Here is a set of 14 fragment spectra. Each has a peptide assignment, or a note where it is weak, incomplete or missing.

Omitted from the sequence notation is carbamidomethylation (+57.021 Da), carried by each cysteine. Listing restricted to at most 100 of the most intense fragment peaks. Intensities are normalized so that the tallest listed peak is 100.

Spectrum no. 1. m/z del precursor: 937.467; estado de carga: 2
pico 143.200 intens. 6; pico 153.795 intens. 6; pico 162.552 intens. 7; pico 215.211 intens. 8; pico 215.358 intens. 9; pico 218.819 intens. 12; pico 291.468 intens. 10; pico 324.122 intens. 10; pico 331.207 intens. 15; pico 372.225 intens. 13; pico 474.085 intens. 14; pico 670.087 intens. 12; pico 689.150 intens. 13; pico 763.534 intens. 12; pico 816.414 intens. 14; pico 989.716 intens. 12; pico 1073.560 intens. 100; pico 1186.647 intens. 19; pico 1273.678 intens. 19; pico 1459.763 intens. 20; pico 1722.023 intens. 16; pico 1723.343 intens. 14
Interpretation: EASQGQSLGSIEELNVGR (90%)
PTMs: none; Measured neutral mass: 1872.919 Da
Peak assignments: 331.207 is y3, 816.414 is y7, 1073.560 is y10, 1186.647 is y11, 1273.678 is y12

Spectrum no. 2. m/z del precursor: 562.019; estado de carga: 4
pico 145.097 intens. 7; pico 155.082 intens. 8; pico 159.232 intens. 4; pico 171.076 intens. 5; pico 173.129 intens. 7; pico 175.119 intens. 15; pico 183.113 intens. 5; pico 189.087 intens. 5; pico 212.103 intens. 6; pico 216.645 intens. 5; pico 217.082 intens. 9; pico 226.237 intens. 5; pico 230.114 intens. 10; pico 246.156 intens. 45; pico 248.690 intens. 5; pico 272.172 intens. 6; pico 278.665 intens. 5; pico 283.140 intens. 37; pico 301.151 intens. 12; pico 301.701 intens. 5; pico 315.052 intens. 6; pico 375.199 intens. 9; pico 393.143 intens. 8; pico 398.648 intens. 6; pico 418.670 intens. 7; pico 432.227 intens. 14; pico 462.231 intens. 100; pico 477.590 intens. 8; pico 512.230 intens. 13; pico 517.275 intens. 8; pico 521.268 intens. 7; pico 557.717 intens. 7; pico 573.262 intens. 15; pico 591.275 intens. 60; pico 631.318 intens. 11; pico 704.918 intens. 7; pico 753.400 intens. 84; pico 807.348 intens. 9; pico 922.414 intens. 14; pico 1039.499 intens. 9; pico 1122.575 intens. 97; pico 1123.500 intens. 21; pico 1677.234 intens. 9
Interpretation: ATQVGEKPPKDESASEESEAR (90%)
PTMs: none; Measured neutral mass: 2244.047 Da
Peak assignments: 145.097 is a2, 155.082 is b2-H2O, 175.119 is y1, 189.087 is int. ES-CO, 212.103 is int. TQ-H2O, 217.082 is int. ES, 230.114 is int. TQ, 246.156 is y2, 283.140 is b3-H2O, 301.151 is b3, 375.199 is y3, 462.231 is y4, 573.262 is y5-H2O, 591.275 is y5, 807.348 is y7

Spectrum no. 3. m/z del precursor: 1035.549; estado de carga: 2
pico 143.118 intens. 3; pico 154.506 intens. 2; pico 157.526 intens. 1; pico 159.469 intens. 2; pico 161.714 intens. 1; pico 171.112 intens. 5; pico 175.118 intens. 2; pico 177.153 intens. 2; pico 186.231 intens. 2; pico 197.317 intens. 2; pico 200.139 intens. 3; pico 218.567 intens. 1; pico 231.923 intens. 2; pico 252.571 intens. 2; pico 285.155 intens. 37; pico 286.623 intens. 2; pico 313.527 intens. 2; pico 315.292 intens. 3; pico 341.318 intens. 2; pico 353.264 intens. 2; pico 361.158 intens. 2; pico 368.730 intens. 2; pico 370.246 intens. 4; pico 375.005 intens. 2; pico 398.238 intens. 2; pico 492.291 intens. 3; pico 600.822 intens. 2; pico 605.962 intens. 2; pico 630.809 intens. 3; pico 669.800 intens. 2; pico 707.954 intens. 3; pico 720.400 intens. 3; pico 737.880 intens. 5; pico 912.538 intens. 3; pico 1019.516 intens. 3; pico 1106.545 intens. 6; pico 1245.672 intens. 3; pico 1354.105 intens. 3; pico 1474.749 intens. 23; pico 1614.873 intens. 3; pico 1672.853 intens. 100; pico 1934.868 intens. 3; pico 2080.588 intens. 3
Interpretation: GINLPTPTGLSPSDLDAFVR (90%)
PTMs: none; Measured neutral mass: 2069.083 Da
Peak assignments: 143.118 is a2, 171.112 is b2, 175.118 is y1, 285.155 is b3, 370.246 is a4, 398.238 is b4, 492.291 is y4, 720.400 is y6, 737.880 is y14 2+, 1019.516 is y9, 1106.545 is y10, 1474.749 is y14, 1672.853 is y16

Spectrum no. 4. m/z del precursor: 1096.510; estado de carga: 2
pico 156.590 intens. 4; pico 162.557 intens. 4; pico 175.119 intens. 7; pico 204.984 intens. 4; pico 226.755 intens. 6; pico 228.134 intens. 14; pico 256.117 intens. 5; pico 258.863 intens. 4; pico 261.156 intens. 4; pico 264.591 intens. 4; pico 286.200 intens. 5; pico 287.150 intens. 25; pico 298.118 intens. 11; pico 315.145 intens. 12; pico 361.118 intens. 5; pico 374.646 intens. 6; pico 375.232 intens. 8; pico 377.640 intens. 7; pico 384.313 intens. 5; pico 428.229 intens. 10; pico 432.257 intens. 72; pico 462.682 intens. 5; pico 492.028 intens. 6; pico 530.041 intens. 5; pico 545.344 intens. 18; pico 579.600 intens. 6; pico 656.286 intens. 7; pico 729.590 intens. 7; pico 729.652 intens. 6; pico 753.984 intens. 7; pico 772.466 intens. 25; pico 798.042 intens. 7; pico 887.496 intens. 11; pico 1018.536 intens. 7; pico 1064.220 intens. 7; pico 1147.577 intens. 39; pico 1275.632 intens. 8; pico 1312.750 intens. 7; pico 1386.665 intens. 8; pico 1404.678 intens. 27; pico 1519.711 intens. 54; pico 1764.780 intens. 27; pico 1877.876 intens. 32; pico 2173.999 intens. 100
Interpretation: QWLNMDEQEMDNIIGTVR (99%)
PTMs: none; Measured neutral mass: 2191.005 Da
Peak assignments: 175.119 is y1, 228.134 is int. LN, 287.150 is a2, 298.118 is b2-NH3, 315.145 is b2, 361.118 is int. NMD, 375.232 is y3, 428.229 is b3, 432.257 is y4, 545.344 is y5, 656.286 is b5-NH3, 772.466 is y7, 887.496 is y8, 1018.536 is y9, 1147.577 is y10, 1275.632 is y11, 1386.665 is y12-H2O, 1404.678 is y12, 1519.711 is y13, 1764.780 is y15, 1877.876 is y16

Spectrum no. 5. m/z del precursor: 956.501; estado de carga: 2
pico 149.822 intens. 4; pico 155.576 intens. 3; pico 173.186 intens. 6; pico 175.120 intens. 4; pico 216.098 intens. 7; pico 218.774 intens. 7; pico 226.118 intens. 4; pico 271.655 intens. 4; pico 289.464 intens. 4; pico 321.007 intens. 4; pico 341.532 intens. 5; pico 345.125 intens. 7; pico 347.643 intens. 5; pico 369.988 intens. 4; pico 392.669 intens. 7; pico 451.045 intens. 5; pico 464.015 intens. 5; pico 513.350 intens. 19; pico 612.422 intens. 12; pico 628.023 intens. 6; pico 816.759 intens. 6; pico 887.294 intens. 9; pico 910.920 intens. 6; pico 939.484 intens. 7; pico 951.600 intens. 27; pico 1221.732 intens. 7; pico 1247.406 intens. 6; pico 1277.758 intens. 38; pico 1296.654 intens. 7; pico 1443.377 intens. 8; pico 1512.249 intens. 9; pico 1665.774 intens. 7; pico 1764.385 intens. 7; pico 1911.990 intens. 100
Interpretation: NTNSSMGPATPLEVPLRK (90%)
PTMs: none; Measured neutral mass: 1910.987 Da
Peak assignments: 216.098 is b2, 226.118 is int. GPA, 513.350 is y4, 612.422 is y5, 951.600 is y8, 1277.758 is y12, 1911.990 is p

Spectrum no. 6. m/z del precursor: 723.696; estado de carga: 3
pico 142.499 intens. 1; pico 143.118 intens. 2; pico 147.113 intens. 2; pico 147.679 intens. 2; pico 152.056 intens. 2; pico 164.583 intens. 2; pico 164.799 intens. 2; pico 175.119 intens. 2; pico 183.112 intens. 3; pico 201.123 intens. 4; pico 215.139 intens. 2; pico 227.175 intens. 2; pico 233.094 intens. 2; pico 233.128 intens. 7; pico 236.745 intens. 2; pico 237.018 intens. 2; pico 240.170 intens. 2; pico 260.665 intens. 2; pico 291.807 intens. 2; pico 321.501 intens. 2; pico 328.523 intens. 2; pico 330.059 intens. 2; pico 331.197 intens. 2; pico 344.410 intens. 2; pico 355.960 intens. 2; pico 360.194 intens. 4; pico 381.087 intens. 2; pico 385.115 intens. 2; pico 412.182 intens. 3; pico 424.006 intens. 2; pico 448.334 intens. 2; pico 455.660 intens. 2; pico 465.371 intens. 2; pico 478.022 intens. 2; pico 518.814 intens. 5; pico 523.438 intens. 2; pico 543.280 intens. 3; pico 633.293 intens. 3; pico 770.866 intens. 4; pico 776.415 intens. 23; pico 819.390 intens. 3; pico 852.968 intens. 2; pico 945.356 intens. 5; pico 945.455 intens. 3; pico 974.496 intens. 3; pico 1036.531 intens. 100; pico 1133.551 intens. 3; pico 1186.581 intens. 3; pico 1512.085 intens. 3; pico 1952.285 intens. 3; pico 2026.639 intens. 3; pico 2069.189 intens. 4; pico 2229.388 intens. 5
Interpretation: TSLEGYPAGGSLPYSIQTAEK (60%)
Measured neutral mass: 2168.066 Da
Peak assignments: 147.113 is y1, 183.112 is int. SL-H2O, 201.123 is int. SL, 633.293 is b6-H2O, 776.415 is y7, 819.390 is b8, 1036.531 is y9, 1133.551 is b12

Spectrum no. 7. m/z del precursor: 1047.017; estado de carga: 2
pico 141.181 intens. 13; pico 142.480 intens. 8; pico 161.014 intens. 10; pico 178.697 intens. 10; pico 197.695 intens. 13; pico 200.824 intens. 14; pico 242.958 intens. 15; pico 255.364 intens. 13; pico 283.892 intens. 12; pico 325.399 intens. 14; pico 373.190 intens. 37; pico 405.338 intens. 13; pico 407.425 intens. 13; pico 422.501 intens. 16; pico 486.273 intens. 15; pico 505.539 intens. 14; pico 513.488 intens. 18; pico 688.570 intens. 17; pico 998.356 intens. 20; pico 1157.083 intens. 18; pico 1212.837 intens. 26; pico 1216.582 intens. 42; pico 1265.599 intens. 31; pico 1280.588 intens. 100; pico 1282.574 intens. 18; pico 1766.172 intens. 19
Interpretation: IMQLLDVPPGEESGGYM[Oxidation]IK (60%)
Measured neutral mass: 2092.019 Da
Peak assignments: 373.190 is b3, 486.273 is b4, 1216.582 is y12-CH4SO, 1280.588 is y12

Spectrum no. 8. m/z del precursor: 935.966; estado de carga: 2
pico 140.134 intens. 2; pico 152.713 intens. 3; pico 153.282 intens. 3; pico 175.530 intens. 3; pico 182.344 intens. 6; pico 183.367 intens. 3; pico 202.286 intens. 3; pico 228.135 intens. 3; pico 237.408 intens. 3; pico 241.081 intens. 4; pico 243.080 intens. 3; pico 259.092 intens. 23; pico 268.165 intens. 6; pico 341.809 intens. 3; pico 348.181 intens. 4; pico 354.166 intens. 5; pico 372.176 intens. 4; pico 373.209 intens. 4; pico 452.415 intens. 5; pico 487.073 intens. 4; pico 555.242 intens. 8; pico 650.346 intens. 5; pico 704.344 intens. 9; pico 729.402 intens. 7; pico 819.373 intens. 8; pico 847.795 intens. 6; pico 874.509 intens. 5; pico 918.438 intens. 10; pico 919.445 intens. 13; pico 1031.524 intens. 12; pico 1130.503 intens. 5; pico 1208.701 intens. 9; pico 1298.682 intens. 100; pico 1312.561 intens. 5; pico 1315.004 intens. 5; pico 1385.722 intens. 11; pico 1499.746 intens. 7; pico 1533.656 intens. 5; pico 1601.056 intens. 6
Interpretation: EELNSPVAIVDADLEEK (99%)
PTMs: none; Measured neutral mass: 1869.917 Da
Peak assignments: 228.135 is int. LN, 241.081 is b2-H2O, 259.092 is b2, 268.165 is int. PVA, 354.166 is b3-H2O, 372.176 is b3, 555.242 is b5-H2O, 704.344 is y6, 819.373 is y7, 918.438 is y8, 1031.524 is y9, 1298.682 is y12, 1385.722 is y13, 1499.746 is y14

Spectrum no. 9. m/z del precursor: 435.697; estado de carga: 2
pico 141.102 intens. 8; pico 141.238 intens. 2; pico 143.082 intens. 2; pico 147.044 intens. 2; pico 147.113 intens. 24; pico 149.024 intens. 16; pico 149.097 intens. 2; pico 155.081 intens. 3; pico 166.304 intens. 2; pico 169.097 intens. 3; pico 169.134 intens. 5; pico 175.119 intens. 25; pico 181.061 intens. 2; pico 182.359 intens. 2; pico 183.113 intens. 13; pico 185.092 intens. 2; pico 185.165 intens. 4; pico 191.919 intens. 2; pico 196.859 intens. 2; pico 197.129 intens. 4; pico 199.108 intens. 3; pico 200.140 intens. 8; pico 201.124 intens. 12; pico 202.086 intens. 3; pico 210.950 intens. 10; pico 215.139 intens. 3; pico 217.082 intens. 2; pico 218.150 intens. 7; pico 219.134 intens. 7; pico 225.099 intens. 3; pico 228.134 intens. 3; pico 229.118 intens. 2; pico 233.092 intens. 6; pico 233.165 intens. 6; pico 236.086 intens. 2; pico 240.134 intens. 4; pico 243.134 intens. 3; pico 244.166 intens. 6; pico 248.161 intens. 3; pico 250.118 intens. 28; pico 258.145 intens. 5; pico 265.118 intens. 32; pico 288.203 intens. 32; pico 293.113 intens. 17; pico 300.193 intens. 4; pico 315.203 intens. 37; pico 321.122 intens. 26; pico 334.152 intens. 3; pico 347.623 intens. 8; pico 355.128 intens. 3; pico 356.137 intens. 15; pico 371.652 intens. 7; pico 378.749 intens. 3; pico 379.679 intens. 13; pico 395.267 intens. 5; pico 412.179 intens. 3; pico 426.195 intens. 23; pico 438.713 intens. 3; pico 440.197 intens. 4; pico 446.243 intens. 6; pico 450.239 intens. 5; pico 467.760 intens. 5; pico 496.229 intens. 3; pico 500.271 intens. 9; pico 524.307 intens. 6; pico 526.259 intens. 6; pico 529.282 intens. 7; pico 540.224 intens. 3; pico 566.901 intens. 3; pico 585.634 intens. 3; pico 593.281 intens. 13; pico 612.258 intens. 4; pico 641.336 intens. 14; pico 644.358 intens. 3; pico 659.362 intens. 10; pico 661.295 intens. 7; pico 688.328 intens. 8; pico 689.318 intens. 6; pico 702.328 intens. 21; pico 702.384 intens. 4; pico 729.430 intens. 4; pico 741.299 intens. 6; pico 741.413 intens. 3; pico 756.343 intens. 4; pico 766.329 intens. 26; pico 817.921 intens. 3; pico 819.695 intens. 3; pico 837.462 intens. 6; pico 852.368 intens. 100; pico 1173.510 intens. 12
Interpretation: NYM[Oxidation]MPAK (95%)
PTMs: oxidation on M3; Measured neutral mass: 869.379 Da
Peak assignments: 147.113 is y1, 200.140 is y2-H2O, 201.124 is y2-NH3, 218.150 is y2, 250.118 is a2, 315.203 is y3, 446.243 is y4, 529.282 is y5-CH4SO, 593.281 is y5, 756.343 is y6

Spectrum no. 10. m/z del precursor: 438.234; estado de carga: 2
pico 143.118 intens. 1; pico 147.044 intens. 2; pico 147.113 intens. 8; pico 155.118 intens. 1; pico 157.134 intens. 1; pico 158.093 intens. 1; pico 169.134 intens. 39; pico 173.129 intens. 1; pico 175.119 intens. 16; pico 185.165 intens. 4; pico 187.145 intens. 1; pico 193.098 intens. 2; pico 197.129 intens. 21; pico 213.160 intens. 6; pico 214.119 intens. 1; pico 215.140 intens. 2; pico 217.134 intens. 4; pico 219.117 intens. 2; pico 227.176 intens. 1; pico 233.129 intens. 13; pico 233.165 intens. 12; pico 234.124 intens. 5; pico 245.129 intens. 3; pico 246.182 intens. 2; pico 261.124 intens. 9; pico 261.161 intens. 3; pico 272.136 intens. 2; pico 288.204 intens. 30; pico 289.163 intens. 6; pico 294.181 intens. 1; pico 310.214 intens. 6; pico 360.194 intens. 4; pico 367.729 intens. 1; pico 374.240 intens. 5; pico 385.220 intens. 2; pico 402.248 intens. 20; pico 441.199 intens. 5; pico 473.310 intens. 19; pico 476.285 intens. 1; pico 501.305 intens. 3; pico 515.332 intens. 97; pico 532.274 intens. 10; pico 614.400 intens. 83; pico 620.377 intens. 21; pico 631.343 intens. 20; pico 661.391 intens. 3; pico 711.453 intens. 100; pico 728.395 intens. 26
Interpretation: FPVEDIR (85%)
PTMs: none; Measured neutral mass: 874.453 Da
Peak assignments: 158.093 is y1-NH3, 175.119 is y1, 217.134 is a2, 245.129 is b2, 288.204 is y2, 385.220 is y3-H2O, 532.274 is y4, 631.343 is y5, 728.395 is y6

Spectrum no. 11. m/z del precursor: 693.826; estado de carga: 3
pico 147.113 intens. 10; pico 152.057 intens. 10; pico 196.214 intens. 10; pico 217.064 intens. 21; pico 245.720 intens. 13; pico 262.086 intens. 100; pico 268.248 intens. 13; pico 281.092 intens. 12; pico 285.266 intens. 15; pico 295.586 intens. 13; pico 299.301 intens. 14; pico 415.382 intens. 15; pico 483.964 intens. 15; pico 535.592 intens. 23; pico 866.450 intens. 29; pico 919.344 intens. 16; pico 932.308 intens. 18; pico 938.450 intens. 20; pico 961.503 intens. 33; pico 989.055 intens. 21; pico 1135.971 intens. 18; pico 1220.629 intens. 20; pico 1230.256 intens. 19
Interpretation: no confident match
Measured neutral mass: 2078.456 Da

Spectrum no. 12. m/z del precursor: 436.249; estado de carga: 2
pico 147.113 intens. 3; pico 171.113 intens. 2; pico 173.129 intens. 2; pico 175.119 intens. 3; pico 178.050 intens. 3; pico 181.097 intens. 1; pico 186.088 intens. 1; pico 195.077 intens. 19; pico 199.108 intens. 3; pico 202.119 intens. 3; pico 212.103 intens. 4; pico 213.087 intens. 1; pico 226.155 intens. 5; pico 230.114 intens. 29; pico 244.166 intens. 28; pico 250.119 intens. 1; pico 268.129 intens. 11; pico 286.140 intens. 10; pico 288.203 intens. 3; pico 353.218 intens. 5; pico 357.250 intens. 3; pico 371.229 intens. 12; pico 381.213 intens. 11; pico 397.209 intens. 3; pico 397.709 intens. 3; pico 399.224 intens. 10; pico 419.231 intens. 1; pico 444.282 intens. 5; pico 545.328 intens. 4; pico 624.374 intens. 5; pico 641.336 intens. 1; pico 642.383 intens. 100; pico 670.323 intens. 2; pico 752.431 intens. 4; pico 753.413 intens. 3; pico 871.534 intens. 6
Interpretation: TQPTSLPK (98%)
PTMs: none; Measured neutral mass: 870.483 Da
Peak assignments: 147.113 is y1, 171.113 is int. PT-CO, 181.097 is int. PT-H2O, 199.108 is int. PT, 202.119 is a2, 212.103 is b2-H2O, 213.087 is b2-NH3, 226.155 is y2-H2O, 230.114 is b2, 244.166 is y2, 268.129 is int. PTS-H2O, 286.140 is int. PTS, 357.250 is y3, 399.224 is int. PTSL, 444.282 is y4, 545.328 is y5, 624.374 is y6-H2O, 642.383 is y6, 752.431 is y7-H2O, 753.413 is y7-NH3

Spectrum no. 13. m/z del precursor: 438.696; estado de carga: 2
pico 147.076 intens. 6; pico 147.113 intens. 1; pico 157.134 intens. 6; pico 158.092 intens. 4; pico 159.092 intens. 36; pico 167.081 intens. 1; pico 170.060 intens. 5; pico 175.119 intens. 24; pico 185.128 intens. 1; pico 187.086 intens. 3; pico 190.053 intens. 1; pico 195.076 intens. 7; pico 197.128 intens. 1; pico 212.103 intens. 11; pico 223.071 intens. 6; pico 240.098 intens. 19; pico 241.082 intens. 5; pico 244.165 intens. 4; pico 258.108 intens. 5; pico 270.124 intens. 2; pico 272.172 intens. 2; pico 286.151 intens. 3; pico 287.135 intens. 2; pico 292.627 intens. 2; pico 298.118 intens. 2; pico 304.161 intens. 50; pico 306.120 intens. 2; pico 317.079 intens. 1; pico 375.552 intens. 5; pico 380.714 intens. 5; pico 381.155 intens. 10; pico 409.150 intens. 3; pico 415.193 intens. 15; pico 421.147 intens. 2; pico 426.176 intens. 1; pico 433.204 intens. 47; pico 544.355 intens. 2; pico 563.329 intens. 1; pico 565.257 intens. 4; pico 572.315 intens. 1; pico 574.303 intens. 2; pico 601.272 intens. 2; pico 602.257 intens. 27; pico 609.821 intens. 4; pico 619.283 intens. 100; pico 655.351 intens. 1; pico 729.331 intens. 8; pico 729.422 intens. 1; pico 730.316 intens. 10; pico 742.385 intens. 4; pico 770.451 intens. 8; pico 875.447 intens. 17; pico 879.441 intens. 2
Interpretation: none found
Measured neutral mass: 875.377 Da

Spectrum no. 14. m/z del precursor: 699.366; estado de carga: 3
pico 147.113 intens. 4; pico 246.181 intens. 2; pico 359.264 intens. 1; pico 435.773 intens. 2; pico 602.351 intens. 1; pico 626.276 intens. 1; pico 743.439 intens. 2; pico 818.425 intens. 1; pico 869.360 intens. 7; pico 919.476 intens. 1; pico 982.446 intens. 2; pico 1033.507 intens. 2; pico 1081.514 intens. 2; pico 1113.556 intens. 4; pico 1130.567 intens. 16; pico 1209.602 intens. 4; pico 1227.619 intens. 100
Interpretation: unassigned
Measured neutral mass: 2095.076 Da

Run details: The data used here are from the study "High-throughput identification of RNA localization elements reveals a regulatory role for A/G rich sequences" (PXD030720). The sample derives from Mus musculus. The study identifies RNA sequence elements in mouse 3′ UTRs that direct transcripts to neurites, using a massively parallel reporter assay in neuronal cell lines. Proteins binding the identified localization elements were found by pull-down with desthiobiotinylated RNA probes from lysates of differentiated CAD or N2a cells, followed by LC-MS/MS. Protease used: trypsin. Data were collected on Q Exactive HF. Fragments with a clear isotope pattern were recalculated as singly charged ions.